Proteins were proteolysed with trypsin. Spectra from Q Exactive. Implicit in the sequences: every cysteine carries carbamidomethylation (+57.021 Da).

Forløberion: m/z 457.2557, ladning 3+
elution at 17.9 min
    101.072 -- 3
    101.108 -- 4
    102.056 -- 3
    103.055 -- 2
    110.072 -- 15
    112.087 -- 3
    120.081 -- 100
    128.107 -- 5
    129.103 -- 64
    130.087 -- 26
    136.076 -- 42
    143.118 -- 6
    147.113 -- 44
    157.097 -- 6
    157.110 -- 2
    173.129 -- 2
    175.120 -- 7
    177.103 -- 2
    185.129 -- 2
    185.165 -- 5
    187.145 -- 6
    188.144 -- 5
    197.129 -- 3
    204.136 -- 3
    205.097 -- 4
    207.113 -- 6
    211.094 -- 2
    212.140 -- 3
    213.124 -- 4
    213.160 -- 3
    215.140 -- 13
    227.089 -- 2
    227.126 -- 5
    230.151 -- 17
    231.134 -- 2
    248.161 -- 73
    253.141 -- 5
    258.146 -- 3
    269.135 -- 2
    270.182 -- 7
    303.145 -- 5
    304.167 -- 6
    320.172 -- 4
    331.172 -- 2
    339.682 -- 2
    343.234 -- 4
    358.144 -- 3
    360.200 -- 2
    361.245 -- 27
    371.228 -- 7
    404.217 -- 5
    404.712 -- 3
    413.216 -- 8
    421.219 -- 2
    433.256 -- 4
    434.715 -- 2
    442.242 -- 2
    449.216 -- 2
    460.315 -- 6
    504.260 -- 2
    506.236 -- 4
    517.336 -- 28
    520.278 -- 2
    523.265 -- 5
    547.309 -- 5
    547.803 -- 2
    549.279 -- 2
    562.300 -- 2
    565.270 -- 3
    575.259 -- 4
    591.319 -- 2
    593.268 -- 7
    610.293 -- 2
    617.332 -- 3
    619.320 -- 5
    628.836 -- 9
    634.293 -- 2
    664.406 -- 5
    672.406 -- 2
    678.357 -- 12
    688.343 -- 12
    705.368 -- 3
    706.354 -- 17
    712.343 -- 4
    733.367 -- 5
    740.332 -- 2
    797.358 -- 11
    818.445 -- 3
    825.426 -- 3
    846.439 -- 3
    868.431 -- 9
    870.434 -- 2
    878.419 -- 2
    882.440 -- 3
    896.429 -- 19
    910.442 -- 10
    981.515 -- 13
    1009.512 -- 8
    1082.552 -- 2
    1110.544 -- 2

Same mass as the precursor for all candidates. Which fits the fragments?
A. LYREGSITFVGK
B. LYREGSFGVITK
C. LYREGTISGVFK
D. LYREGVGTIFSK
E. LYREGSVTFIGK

Option B, LYREGSFGVITK.

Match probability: 99%
Matched peaks:
ion	m/z
y1	147.113
y2	248.161
y3	361.245
y4	460.315
y5	517.336
y6	664.406
y10 2+	547.309
y11 2+	628.836
b3	433.256
b4	562.300
b5	619.320
b6	706.354
b8	910.442
b9	1009.512
y1-H2O	129.103
y1-NH3	130.087
y2-H2O	230.151
y2-NH3	231.134
y3-H2O	343.234
b6-H2O	688.343
a6	678.357
a9	981.515
internal GV	157.097
internal FG-CO	177.103
internal VI-CO	185.165
internal IT-CO	187.145
internal IT-H2O	197.129
internal FG	205.097
internal VI	213.160
internal IT	215.140
internal GVI	270.182
internal FGV	304.167
internal YR	320.172
internal GVIT	371.228
internal YRE	449.216
internal YREG	506.236
imm(K)	101.108
imm(E)	102.056
imm(R-NH3)	112.087
imm(F)	120.081
imm(Y)	136.076